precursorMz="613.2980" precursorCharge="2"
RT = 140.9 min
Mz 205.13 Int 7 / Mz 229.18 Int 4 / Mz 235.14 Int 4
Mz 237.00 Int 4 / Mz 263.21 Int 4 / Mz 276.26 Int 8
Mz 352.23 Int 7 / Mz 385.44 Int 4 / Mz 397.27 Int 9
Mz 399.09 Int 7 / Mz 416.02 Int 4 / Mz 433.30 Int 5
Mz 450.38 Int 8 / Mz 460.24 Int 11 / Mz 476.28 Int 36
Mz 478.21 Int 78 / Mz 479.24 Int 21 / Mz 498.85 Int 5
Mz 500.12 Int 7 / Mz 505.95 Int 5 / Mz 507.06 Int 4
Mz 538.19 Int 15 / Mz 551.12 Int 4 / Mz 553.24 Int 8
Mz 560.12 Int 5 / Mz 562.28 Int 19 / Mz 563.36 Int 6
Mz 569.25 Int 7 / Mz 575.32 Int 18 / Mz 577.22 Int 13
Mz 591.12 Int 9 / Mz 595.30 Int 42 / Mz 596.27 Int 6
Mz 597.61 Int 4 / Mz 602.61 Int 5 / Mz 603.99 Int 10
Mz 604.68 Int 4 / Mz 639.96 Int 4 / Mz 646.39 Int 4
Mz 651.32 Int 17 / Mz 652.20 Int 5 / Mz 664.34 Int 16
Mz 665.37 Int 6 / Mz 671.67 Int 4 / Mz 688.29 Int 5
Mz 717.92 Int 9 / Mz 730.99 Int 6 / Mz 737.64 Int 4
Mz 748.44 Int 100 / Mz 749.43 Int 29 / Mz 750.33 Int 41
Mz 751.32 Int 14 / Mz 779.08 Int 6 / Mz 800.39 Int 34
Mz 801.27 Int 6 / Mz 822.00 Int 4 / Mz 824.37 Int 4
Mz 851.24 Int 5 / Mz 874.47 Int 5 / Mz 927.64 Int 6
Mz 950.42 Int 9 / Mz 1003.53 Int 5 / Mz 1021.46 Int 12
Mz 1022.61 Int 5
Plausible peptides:
- DFYPGAVTVAW | 0.99
Monoisotopic mass: 1224.5815 Da
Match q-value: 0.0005
Residues the ladder does not order: D1-F2, P4-G5, T8-V9
Peak assignments:
205.13: y1
276.26: y2
476.28: y4
575.32: y5
646.39: y6
800.39: y8
263.21: b2
651.32: b6
750.33: b7
950.42: b9
1021.46: b10
562.28: b5-18
1003.53: b10-18
235.14: a2
563.36: b5-18 13C
652.20: b6 13C
751.32: b7 13C
801.27: y8 13C
1022.61: b10 13C

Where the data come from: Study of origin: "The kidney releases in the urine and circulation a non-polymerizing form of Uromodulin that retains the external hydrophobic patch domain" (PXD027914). Sample source (organism): Homo sapiens. Experimental condition: method: Orbitrap Fusion Lumos, chymotrypsin digest, CID. The proteins had been digested by chymotrypsin. Fragmentation: CID. MS2 resolution: low (0.5 m/z tolerance).